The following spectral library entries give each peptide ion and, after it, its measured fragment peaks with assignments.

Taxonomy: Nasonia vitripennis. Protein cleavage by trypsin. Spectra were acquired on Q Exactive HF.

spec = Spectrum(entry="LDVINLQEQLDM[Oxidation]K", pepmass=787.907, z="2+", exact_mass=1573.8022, Mz=np.array([120.08, 129.10, 136.08, 147.11, 185.16, 200.14, 201.12, 228.13, 229.12, 249.16, 265.12, 277.15, 293.11, 294.15, 300.19, 328.19, 409.17, 456.17, 522.26, 538.29, 555.31, 609.29, 650.31, 779.36, 795.36, 842.47, 844.45, 890.39, 907.41, 924.40, 956.49, 1005.54, 1020.50, 1053.48, 1070.55, 1117.52, 1134.55, 1183.63, 1247.63, 1297.64]), RelativeIntensity=np.array([15, 15, 60, 12, 18, 11, 16, 19, 47, 61, 13, 38, 32, 27, 12, 93, 18, 13, 18, 15, 15, 15, 14, 28, 24, 100, 11, 20, 31, 16, 15, 39, 28, 11, 34, 11, 76, 14, 16, 35]), assignment=["", "y1-H2O", "", "y1", "", "IN-CO internal", "a2", "IN internal", "b2", "", "", "", "", "y2", "a3", "b3", "y3", "", "y4", "b5-NH3", "b5", "", "y5", "y6", "", "", "", "y7-NH3", "y7", "", "", "", "y8", "", "y9-CH4SO", "y9-NH3", "y9", "y10-CH4SO", "y10", ""])
Conf.: firm, 99%